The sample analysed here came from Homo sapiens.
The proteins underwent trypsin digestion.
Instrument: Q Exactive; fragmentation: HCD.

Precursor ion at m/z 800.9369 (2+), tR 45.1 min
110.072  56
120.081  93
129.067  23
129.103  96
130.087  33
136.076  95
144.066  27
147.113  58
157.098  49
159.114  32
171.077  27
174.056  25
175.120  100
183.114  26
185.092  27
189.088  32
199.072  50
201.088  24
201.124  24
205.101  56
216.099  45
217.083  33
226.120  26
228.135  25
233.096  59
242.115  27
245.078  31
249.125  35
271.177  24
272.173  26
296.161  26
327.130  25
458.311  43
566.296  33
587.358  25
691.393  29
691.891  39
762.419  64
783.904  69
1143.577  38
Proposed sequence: GRLLGQMEEEGILR
P(correct): 60%
Measured neutral mass: 1599.859 Da
Fragment assignments:
  175.120 y1
  458.311 y4
  587.358 y5
  271.177 y2-NH3